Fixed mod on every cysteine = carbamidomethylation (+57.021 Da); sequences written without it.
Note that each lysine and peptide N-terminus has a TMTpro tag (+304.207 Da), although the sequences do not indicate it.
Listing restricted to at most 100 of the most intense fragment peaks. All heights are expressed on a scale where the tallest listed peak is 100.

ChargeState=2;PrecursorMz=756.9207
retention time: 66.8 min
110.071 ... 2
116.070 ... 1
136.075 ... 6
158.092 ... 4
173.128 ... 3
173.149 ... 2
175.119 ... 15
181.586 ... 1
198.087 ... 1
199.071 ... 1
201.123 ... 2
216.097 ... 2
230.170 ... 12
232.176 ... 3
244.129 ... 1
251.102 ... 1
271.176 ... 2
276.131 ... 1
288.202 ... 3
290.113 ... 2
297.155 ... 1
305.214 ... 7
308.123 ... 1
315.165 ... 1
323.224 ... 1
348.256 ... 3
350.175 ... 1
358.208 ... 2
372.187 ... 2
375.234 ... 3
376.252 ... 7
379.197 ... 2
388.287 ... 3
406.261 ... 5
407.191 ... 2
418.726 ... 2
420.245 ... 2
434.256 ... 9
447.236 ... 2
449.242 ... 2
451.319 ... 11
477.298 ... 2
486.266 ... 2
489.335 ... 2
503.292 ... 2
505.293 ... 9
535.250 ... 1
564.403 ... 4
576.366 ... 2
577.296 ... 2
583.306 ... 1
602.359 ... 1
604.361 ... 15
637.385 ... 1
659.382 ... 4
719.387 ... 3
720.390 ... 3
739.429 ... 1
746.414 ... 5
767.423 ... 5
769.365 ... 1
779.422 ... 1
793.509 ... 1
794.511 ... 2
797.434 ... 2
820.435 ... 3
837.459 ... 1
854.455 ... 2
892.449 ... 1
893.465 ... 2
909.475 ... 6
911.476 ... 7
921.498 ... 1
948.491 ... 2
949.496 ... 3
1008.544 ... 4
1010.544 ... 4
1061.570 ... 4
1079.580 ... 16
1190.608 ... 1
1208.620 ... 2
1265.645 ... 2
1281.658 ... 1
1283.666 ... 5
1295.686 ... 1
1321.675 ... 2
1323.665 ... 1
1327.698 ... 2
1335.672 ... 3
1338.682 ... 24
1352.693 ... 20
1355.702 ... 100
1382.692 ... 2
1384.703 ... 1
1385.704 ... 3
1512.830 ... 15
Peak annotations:
136.075: imm. Y
158.092: y1-NH3
175.119: y1
244.129: int. SGV
271.176: y2-NH3
288.202: y2
290.113: int. YSG-H2O
297.155: int. VQS-H2O
305.214: cleaved tag
308.123: int. YSG
315.165: int. VQS
358.208: y3-NH3
372.187: int. SGVQ
375.234: y3
406.261: a1
407.191: int. VYSG
434.256: b1
477.298: a2
486.266: y4-NH3
503.292: y4
505.293: b2
576.366: a3
602.359: y5
604.361: b3
659.382: y6
739.429: a4
746.414: y7
767.423: b4
854.455: b5
892.449: y8-NH3
893.465: b6-H2O
909.475: y8
911.476: b6
1008.544: y9
1010.544: b7
1061.570: y10-H2O
1079.580: y10
1512.830: p
Peptide: EAVYSGVQSLR
Certainty: 0.99
Modified residues: only the fixed ones; Formula: C60[13C]7H110N16[15N]2O21; Monoisotopic mass: 1511.8268 Da; Share of listed intensity explained: 39%; Backbone bonds with an ion: 10 of 10; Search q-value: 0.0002; Protein's organism: Mus musculus; Stretches of unproven order: none

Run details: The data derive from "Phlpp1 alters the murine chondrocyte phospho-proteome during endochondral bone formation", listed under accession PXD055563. organism=Mus musculus. Sample conditions: material: chondrocytes; extract: total protein (unenriched); fraction: 01. Proteins were proteolysed with trypsin. Instrument | Orbitrap Fusion Lumos.